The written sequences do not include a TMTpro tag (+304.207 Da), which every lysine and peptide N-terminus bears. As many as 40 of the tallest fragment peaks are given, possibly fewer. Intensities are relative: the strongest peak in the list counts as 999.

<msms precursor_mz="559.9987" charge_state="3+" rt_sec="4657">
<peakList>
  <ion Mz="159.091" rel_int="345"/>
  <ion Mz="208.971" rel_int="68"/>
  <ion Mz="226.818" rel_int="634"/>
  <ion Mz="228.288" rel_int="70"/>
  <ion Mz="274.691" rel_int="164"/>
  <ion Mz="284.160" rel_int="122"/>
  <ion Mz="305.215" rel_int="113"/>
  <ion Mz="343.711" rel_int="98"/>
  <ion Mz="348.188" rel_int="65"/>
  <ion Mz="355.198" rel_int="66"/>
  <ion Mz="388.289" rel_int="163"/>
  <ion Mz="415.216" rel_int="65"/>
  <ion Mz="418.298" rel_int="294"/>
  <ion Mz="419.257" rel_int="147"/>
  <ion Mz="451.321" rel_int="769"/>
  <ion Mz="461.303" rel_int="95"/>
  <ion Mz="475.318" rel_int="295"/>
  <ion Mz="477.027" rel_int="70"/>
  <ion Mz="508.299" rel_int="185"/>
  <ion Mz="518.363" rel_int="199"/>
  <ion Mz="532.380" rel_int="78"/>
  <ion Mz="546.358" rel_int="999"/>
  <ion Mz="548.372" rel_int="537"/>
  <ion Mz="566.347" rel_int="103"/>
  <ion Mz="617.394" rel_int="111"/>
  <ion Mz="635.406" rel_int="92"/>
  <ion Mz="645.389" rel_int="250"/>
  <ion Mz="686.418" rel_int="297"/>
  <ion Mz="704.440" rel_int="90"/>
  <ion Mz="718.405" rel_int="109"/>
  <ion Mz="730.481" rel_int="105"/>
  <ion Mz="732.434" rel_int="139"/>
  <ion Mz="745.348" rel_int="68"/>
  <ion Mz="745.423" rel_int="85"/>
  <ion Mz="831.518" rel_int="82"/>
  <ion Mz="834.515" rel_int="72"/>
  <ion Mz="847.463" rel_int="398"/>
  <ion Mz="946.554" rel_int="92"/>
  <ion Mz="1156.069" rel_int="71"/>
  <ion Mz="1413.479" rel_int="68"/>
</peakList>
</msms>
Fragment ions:
- y1, 451.321
- y2, 548.372
- y2^2+, 274.691
- y3, 635.406
- y5, 831.518
- y6, 946.554
- b1, 418.298
- b2, 475.318
- b3, 546.358
- b4, 732.434
- b5, 847.463
- y3-18, 617.394
- y4-18, 730.481
- a3, 518.363
- a4, 704.440
- internal T[Dehydrated]LS, 284.160
- Imm-W, 159.091
- cleaved tag, 305.215
Plausible peptides:
- LGAWDT[Dehydrated]LSPK: 60%
- LGAWDTLS[Dehydrated]PK: 20%
- other: 20%
These differ only in where the modification sits.
Precursor neutral mass: 1676.974 Da

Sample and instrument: enzyme=trypsin. Mass spectrometer used: Orbitrap Fusion Lumos.